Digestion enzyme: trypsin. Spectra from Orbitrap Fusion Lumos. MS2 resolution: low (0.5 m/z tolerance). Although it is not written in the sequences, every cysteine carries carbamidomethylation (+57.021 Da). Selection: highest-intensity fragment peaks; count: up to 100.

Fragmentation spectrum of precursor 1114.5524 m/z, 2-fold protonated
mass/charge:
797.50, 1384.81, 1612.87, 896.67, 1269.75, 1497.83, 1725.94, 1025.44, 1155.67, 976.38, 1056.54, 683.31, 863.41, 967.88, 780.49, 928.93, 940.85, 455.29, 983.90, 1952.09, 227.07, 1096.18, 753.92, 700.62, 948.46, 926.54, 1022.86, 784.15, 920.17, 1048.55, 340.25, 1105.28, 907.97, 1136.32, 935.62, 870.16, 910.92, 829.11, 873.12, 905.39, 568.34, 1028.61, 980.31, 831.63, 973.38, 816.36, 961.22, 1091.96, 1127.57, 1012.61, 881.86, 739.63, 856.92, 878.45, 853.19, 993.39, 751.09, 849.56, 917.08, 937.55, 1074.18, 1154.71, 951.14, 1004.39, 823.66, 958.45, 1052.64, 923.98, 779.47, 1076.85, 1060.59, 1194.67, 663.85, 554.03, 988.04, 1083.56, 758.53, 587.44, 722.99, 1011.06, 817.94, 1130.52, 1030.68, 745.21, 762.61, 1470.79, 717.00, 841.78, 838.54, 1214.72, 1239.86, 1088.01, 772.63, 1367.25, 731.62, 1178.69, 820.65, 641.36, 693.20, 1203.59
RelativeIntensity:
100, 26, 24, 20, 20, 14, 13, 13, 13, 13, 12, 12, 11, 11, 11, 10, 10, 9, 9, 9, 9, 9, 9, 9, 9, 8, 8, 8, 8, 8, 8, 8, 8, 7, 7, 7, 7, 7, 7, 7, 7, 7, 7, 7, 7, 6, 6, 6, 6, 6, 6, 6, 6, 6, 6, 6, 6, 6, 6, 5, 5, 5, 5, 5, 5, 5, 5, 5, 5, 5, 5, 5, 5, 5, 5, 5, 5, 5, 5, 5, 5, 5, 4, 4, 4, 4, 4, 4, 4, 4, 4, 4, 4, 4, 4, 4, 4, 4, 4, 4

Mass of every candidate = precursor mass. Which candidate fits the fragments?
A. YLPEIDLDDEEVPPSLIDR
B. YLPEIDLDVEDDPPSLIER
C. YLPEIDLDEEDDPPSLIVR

(A)
Matched b and y ion counts: 17 for A, 11 for B and 13 for C.

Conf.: near certain, 99%
Labelled peaks: y6 = 700.62, y7-H2O = 779.47, y7-NH3 = 780.49, y7 = 797.50, y15^2+ = 863.41, y8 = 896.67, y17^2+ = 976.38, b9-H2O = 1056.54, y10 = 1154.71, b10 = 1203.59, y11 = 1269.75, y12 = 1384.81, y13 = 1497.83, y14 = 1612.87, y15 = 1725.94, y17 = 1952.09